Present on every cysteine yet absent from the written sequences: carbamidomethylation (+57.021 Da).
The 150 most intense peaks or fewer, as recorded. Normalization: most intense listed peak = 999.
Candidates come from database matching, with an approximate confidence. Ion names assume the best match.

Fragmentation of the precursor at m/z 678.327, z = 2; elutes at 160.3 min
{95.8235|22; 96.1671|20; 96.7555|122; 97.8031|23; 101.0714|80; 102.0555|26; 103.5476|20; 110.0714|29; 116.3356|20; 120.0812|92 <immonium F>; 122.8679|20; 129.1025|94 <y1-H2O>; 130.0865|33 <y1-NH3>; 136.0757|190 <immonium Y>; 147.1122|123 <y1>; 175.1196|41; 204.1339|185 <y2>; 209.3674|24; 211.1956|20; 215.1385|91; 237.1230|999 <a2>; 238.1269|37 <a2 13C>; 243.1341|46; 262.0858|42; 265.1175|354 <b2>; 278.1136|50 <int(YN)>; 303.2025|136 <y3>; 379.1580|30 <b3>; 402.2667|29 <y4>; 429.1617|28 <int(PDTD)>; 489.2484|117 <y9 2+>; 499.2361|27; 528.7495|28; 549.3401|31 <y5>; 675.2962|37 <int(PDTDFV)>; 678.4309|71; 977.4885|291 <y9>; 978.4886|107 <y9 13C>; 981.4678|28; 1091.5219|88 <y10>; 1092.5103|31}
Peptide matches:
- TYNPDTDFVVGK (0.99)
Matched intensity: 79%
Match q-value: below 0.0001

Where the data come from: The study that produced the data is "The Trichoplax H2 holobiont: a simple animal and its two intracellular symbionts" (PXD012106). The material is from Trichoplax sp. H2. Cleavage enzyme: trypsin. Peptides were fragmented with HCD and the spectra were recorded on Q Exactive.